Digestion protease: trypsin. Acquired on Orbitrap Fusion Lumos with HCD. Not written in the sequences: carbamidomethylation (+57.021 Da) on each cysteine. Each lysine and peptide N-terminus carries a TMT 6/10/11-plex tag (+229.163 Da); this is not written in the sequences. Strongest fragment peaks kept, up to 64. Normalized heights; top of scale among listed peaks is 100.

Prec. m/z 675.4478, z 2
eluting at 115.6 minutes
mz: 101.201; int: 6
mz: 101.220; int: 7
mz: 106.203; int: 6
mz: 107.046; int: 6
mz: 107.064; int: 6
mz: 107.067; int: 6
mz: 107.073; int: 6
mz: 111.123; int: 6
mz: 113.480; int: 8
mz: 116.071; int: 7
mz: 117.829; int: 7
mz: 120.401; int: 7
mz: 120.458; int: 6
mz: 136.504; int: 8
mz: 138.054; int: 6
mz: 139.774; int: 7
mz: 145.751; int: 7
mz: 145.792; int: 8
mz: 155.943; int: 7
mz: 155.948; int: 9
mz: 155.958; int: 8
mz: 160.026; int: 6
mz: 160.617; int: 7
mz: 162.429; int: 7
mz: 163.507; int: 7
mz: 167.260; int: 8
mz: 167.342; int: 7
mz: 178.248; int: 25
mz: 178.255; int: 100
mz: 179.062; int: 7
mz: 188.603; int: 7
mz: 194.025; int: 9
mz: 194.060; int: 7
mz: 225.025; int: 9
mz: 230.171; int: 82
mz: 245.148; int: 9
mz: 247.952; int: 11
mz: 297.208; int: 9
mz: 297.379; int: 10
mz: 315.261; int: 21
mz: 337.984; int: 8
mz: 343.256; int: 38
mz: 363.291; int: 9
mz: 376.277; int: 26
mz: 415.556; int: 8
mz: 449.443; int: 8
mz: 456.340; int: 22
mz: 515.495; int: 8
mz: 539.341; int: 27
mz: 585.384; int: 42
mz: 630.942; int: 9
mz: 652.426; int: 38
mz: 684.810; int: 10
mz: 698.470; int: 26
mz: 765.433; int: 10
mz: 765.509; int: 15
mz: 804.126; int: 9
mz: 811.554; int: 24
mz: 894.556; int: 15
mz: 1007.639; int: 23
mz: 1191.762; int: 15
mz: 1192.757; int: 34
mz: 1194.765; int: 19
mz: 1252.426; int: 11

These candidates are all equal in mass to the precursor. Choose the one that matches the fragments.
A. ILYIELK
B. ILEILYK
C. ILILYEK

(B)
Ion matches (b and y): 5 for A, 11 for B and 5 for C.

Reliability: 99%
Annotated peaks:
376.28 → y1
539.34 → y2
652.43 → y3
765.51 → y4
894.56 → y5
1007.64 → y6
343.26 → b1
456.34 → b2
585.38 → b3
698.47 → b4
811.55 → b5
315.26 → a1
230.17 → tag ion